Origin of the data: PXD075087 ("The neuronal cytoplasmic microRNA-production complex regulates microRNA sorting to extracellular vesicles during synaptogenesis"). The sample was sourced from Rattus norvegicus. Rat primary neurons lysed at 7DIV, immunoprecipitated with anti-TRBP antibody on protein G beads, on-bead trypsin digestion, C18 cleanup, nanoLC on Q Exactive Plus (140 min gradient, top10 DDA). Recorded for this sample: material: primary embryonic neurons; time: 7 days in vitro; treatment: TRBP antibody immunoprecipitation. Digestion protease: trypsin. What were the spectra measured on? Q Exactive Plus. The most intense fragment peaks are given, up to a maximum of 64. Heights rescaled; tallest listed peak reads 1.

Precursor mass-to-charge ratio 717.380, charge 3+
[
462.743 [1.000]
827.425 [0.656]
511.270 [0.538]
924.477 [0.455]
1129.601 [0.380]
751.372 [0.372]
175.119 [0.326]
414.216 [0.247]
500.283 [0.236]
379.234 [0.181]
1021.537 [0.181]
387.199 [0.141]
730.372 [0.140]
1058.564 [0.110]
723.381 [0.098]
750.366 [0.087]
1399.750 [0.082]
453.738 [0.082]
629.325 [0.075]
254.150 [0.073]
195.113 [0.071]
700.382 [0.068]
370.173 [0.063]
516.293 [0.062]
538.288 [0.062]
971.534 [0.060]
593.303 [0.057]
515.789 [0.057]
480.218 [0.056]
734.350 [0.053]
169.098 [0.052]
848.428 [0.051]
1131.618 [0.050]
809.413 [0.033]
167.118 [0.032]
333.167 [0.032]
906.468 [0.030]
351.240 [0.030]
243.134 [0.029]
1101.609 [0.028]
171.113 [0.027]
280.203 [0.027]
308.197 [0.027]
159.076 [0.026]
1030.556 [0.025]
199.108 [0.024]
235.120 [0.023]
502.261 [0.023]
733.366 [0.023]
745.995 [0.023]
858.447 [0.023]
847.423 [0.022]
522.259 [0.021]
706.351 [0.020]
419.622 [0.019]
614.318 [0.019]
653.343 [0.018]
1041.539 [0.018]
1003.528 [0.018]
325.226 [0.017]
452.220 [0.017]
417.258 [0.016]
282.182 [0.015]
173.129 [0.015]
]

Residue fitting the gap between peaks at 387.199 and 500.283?
Here the gap is 113.084, a match for leucine or isoleucine (L/I) with its residue mass of 113.084.

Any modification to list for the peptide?
No, there is none to report.

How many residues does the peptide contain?
A total of 20 residues.

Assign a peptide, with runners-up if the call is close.
ASLENVHPPIAPPPTEIPDR
Probability correct: 0.99

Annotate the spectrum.
462.743: y8++ | 827.425: y7 | 511.270: y9++ | 924.477: y8 | 1129.601: b11 | 751.372: b7 | 175.119: y1 | 414.216: y7++ | 500.283: y4 | 379.234: internal-PPIA | 1021.537: y9 | 387.199: y3 | 730.372: y6 | 1058.564: b10 | 723.381: a7 | 1399.750: y13 | 453.738: y8-H2O++ | 629.325: y5 | 254.150: b3-H2O | 195.113: internal-PP | 700.382: y13++ | 370.173: y3-NH3 | 538.288: internal-PPTEI | 480.218: internal-ENVH | 734.350: b7-NH3 | 169.098: internal-AP | 848.428: b8 | 809.413: y7-H2O | 167.118: internal-PP-CO | 906.468: y8-H2O | 243.134: internal-LE | 1101.609: a11 | 171.113: internal-PT-CO | 308.197: internal-PPI | 159.076: b2 | 199.108: internal-PT | 235.120: internal-HP | 502.261: y9-H2O++ | 733.366: b7-H2O | 522.259: internal-PPPTE | 614.318: b6 | 1041.539: b10-NH3 | 1003.528: y9-H2O | 282.182: internal-PIA

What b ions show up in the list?
b2, b6, b7, b8, b10 and b11.